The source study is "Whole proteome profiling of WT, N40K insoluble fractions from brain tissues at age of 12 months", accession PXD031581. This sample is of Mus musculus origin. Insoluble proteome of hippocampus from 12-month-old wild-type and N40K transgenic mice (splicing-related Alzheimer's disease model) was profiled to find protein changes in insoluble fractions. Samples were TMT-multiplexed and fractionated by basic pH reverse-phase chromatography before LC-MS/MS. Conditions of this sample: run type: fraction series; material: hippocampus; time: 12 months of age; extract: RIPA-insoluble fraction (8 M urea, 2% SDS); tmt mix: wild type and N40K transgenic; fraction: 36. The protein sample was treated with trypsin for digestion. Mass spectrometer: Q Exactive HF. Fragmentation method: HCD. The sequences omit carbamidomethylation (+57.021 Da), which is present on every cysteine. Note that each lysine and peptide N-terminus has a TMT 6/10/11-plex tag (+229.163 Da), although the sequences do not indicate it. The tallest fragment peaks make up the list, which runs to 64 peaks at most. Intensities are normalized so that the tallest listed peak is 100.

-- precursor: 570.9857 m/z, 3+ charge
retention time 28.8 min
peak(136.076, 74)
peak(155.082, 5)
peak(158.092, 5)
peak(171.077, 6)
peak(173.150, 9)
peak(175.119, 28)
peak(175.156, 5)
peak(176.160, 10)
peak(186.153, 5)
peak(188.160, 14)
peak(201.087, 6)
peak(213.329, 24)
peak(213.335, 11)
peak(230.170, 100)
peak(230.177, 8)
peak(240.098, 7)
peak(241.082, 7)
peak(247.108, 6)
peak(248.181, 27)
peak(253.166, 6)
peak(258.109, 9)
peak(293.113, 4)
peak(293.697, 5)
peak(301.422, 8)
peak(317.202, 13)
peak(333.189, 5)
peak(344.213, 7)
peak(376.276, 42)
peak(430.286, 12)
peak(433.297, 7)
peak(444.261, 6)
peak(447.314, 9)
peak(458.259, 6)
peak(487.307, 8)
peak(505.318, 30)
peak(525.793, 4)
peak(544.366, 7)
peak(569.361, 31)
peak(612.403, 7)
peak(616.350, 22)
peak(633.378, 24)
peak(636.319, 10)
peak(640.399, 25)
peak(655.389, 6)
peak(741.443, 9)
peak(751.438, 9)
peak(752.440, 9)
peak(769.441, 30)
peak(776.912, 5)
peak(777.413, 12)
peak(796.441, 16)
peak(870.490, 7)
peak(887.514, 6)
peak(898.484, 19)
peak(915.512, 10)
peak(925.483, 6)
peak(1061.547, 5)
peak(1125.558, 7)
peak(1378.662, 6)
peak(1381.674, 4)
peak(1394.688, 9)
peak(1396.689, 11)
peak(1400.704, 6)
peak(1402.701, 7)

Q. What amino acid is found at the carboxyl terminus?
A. That is lysine (K).

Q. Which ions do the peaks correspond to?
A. 376.276: y1 +K, 505.318: y2 +E, 253.166: y2^2+, 633.378: y3 +Q, 796.441: y4 +Y, 925.483: y5 +E, 1125.558: y7 +AE, 317.202: b1 +S, 430.286: b2 +L, 293.697: b3^2+ +R, 915.512: b6 +AEE, 458.259: b6^2+, 487.307: y2-H2O, 616.350: y3-NH3, 569.361: b3-NH3, 640.399: b4-NH3, 769.441: b5-NH3, 898.484: b6-NH3, 1061.547: b7-NH3, 887.514: a6, 201.087: int AE, 240.098: int QE-H2O, 258.109: int QE, 293.113: int EY, 136.076: immonium Y, 230.170: intact tag

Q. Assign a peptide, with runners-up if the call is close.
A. SLRAEEYQEK
Confidence: 99%

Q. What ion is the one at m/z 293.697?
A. m/z 293.697 corresponds to b3^2+, i.e. the first 3 residues (SLR), charge 2+.